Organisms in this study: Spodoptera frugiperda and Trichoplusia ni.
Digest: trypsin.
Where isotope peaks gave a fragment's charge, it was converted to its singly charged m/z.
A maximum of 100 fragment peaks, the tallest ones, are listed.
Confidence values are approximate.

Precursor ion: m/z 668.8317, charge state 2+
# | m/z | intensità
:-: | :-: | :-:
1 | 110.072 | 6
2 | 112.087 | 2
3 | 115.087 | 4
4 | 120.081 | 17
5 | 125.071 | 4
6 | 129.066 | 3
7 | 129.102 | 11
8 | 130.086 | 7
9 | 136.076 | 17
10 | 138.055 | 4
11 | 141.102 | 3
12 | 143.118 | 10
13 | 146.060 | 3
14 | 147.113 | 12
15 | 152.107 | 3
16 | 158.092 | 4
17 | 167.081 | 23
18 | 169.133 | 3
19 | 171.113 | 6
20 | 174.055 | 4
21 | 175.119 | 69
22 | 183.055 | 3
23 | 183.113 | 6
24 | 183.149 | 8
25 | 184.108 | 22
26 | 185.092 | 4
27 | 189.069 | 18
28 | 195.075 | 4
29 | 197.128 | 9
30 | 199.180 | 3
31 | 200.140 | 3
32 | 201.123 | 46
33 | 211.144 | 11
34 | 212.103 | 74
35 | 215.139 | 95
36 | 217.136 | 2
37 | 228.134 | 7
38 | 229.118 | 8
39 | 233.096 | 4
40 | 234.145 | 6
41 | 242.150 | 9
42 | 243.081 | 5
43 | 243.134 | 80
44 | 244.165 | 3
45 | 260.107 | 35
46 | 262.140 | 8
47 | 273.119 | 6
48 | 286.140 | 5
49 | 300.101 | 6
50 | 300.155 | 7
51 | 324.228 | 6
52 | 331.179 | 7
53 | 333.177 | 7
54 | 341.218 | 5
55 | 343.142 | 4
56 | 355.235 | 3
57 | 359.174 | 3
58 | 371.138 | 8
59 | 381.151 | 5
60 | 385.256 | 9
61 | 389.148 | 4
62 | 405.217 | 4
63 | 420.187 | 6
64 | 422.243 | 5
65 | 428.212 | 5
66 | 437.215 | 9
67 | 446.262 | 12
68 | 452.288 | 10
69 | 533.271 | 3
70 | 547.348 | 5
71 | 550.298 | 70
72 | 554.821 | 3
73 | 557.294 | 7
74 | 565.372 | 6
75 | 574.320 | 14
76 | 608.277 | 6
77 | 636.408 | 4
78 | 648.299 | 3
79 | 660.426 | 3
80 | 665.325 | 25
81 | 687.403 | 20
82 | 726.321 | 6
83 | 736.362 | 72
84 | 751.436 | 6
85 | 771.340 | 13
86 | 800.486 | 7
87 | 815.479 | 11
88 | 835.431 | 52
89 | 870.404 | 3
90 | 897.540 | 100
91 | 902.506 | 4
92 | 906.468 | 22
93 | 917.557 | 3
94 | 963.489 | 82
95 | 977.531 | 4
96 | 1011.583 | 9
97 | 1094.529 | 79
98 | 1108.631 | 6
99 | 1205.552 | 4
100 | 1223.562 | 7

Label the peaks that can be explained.
y1 +R = 175.12, y3 +FD = 437.22, y4 +L = 550.30, y5 +D = 665.33, y6 +A = 736.36, y7 +V = 835.43, y8 +A = 906.47, y9 +G = 963.49, y10 +M = 1094.53, y11 +E = 1223.56, b2 +LE = 243.13, y1-NH3 = 158.09, y2-NH3 = 273.12, y3-NH3 = 420.19, y4-NH3 = 533.27, y5-NH3 = 648.30, y11-H2O = 1205.55, a2 = 215.14, int(GA) = 129.07, int(AV-CO) = 143.12, int(AV) = 171.11, int(MG) = 189.07, int(DL-CO) = 201.12, int(GAV) = 228.13, int(DL) = 229.12, int(AVA) = 242.15, int(MGA) = 260.11, int(VAD) = 286.14, int(ADL) = 300.16, int(MGAV) = 359.17, int(EMGA) = 389.15, immonium R-NH3 = 112.09, immonium F = 120.08

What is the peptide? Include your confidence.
{"LEMGAVADLFDR": "99%"}

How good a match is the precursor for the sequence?
The deviation from the calculated m/z of 668.8319 is -0.3 ppm.

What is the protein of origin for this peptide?
Uncharacterized protein LOC118277469 isoform X1 (LOC118277469, A0A9R0EX24, Spodoptera frugiperda), residues 8886 to 8897; number of other genes with the same peptide: 2.

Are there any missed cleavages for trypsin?
No.